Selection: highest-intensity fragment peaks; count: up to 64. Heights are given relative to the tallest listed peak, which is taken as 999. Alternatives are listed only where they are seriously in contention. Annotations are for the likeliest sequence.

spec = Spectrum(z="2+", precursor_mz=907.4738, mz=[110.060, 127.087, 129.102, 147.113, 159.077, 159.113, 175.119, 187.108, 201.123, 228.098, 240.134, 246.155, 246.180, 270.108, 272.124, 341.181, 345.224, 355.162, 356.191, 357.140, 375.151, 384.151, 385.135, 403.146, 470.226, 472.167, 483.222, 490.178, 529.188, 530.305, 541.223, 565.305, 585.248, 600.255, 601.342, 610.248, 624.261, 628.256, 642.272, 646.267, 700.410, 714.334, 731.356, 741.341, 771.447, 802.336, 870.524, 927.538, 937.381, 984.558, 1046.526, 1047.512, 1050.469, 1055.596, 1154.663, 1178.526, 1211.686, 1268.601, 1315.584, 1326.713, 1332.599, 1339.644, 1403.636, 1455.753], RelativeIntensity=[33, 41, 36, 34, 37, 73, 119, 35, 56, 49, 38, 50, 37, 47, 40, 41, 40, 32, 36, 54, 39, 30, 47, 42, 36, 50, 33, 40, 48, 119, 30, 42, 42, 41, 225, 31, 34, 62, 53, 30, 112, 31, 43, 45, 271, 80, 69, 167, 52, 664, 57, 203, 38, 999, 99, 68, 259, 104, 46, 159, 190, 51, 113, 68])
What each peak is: 159.077: internal GT; 175.119: y1; 201.123: b2; 240.134: b3-H2O; 246.155: y2; 272.124: internal DGV; 341.181: b4-H2O; 345.224: y3; 356.191: internal VAGQ; 375.151: internal SGTE; 403.146: internal GTED; 470.226: b5-H2O; 530.305: y5; 585.248: b6-H2O; 601.342: y6; 642.272: b7-H2O; 700.410: y7; 741.341: b8-H2O; 771.447: y8; 927.538: y10; 984.558: y11; 1055.596: y12; 1154.663: y13; 1211.686: y14; 1326.713: y15; 1455.753: y16
Suggested sequence: LSGTEDGVAGGVAVAGQVAR
Match confidence: 0.99
Formula: C75H128N24O28
Calculated mass: 1812.9330 Da
Precursor mass error: +0.0 ppm
Matched intensity: 64%
Cleavages seen: 15 of 19
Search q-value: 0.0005
Protein's organism: Spodoptera frugiperda
Precursor neutral mass: 1812.933 Da
Order not shown by the fragments: L1-S2, G3-T4, G11-V12, G16-Q17

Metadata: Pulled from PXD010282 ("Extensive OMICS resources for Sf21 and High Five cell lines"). Organisms in this study: Spodoptera frugiperda and Trichoplusia ni. Sample conditions: strain: Sf21; material: cells; extract: tryptic peptides, high pH reversed-phase prefractionated; method: MaxQuant Andromeda peak list, HCD FTMS. The protein sample was treated with trypsin for digestion. Charge deconvolution was applied to those fragments whose charge was readable.